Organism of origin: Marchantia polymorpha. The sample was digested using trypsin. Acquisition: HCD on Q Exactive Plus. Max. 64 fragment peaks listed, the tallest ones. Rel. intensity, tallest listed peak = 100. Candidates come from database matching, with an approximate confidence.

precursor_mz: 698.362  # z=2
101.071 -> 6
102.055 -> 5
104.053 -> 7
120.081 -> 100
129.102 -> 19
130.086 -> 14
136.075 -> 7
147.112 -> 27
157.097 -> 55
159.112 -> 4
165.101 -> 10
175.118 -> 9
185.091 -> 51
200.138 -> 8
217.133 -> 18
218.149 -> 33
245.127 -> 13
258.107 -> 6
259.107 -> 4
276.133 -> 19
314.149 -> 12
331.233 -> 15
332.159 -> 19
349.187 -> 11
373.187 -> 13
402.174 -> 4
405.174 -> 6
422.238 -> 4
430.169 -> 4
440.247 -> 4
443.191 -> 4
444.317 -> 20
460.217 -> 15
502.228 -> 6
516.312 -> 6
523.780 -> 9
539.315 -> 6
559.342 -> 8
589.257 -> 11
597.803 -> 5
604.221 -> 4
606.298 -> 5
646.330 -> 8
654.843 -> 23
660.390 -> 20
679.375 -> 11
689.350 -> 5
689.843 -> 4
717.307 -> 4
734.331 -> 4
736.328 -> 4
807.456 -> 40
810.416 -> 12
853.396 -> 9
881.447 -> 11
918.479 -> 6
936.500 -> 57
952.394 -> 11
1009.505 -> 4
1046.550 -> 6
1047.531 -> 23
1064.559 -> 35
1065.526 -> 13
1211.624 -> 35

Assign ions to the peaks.
y1 +K at 147.112; y2 +A at 218.149; y3 +L at 331.233; y4 +L at 444.317; y5 +D at 559.342; y6 +T at 660.390; y7 +F at 807.456; y8 +E at 936.500; y9 +Q at 1064.559; y10 +F at 1211.624; y11(2+) +P at 654.843; b2 +SP at 185.091; b3 +F at 332.159; b4 +Q at 460.217; b5 +E at 589.257; b6 +F at 736.328; b8 +TD at 952.394; y1-H2O at 129.102; y1-NH3 at 130.086; y2-H2O at 200.138; y9-H2O at 1046.550; y9-NH3 at 1047.531; y9-H2O(2+) at 523.780; y10-NH3(2+) at 597.803; y11-NH3(2+) at 646.330; b3-H2O at 314.149; b4-NH3 at 443.191; a2 at 157.097; prec-H2O(2+) at 689.350; prec-NH3(2+) at 689.843; int. PF-CO at 217.133; int. PF at 245.127; int. QE at 258.107; int. FQ at 276.133; int. PFQ at 373.187; int. FQE at 405.174; int. PFQE at 502.228; Imm-Q at 101.071; Imm-E at 102.055; Imm-F at 120.081

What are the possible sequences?
SPFQEFTDLLAK
Confidence: very strong